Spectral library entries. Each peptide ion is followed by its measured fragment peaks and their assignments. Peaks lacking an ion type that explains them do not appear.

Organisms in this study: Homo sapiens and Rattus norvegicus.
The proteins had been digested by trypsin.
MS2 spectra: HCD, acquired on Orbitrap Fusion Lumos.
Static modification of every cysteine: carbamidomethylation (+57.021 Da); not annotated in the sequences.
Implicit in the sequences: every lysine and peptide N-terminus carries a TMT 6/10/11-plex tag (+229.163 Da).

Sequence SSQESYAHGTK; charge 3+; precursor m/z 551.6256
102.056 6 immonium E
110.072 88 immonium H
136.077 69 immonium Y
181.109 6 int AH-CO
195.089 9 int HG
209.104 9 int AH
230.172 62 whole tag
317.204 10 b1
327.203 8 y4-H2O^2
336.208 24 y4^2
376.278 23 y1
477.327 21 y2
516.341 8 y3-H2O
532.299 14 b3
534.349 100 y3
588.783 5 b9^2
633.344 6 a4
661.340 42 b4
671.408 28 y4
720.379 10 a5
730.363 22 b5-H2O
742.446 9 y5
748.373 51 b5
883.441 23 a6
893.426 6 b6-H2O
911.436 31 b6
954.479 6 a7
982.474 29 b7
Confidence: 0.99

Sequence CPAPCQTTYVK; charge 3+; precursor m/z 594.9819
101.072 6 immonium Q
133.044 3 immonium C(cam)
136.077 16 immonium Y
230.098 12 int PC-CO
230.172 31 whole tag
258.093 14 int PC
289.099 4 int CQ
362.209 8 a1
376.278 55 y1
386.152 10 int PCQ
390.204 51 b1
475.348 47 y2
487.257 9 b2
530.300 24 a3
558.295 100 b3
638.412 29 y3
739.460 15 y4
787.385 7 a5
815.381 13 b5
840.509 9 y5
915.445 2 a6
943.439 5 b6
Confidence: 0.99

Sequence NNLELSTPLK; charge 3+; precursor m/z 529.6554
102.056 10 immonium E
183.114 5 int LS-H2O
183.150 13 int PL-CO
201.125 2 int LS
211.145 3 int PL
230.172 39 whole tag
293.712 24 y3^2
316.221 2 a1
344.215 12 b1
376.278 82 y1
430.264 6 a2
458.259 79 b2
489.363 52 y2
543.349 18 a3
571.344 48 b3
586.417 85 y3
672.392 17 a4
683.359 5 b4-NH3
687.465 6 y4
700.387 100 b4
774.498 5 y5
785.478 5 a5
813.472 15 b5
872.509 2 a6
882.494 23 b6-H2O
900.505 7 b6
983.543 2 b7-H2O
Confidence: 0.99

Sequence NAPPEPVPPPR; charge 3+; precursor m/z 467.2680
112.088 2 immonium R-NH3
158.093 4 y1-NH3
167.119 2 int PP-CO
169.135 19 int PV-CO
175.120 18 y1
185.117 2 y3^2
195.114 7 int PP
197.130 5 int PV
199.109 1 int PE-CO
227.104 5 int PE
230.172 17 whole tag
233.644 14 y4^2
255.147 7 y2-NH3
272.174 9 y2
316.220 3 a1
324.157 5 int PPE
344.215 22 b1
351.216 3 y3-H2O
352.200 13 y3-NH3
369.227 21 y3
387.258 18 a2
415.253 100 b2
448.269 2 y4-H2O
449.252 9 y4-NH3
512.306 10 b3
565.349 3 y5
662.402 17 y6
710.408 13 a5
721.377 2 b5-NH3
738.403 33 b5
773.434 1 y7-H2O
Confidence: 0.99